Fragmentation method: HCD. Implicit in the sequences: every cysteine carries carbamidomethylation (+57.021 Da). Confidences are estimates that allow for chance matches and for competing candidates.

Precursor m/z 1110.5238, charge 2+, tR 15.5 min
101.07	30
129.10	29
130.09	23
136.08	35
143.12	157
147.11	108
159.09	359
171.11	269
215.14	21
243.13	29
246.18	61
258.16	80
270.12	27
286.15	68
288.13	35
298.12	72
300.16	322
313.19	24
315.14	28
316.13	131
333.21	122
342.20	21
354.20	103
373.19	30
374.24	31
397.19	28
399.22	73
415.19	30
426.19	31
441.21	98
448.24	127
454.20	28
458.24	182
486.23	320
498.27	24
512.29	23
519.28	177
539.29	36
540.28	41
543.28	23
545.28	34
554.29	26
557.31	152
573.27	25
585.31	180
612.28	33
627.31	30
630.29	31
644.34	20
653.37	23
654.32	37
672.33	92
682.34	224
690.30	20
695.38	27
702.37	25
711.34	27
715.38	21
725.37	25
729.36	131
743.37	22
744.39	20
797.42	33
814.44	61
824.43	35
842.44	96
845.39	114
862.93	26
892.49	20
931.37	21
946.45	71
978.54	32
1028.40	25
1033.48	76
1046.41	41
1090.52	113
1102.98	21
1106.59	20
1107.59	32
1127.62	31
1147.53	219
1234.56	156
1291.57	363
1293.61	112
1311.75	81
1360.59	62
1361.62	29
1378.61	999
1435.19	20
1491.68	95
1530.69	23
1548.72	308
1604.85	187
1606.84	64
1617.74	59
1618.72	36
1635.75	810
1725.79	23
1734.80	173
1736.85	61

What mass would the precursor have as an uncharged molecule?
Subtract 1.00728 from the m/z and multiply the result by 2: 2219.033 Da.

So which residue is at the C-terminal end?
It is lysine (K).

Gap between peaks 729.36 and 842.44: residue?
For a gap of 113.08, the match is leucine or isoleucine (L/I), with residue mass 113.08.

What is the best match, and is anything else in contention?
(carb)-LEWVSAISGSGGSTYYADSVK
How sure: 0.99

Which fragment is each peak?
147.11 y(1) | 246.18 y(2) | 333.21 y(3) | 448.24 y(4) | 519.28 y(5) | 682.34 y(6) | 845.39 y(7) | 946.45 y(8) | 1033.48 y(9) | 1090.52 y(10) | 1147.53 y(11) | 1234.56 y(12) | 1291.57 y(13) | 1378.61 y(14) | 1491.68 y(15) | 729.36 b(6) | 842.44 b(7) | 130.09 y(1)-NH3 | 1360.59 y(14)-H2O | 454.20 b(3)-H2O | 711.34 b(6)-H2O | 824.43 b(7)-H2O | 129.10 a(1) | 814.44 a(7) | 258.16 int. WV-CO | 286.15 int. WV | 288.13 int. EW-CO | 298.12 int. EW-H2O | 316.13 int. EW | 373.19 int. WVS | 136.08 Y immonium | 159.09 W immonium

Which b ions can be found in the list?
b6 and b7.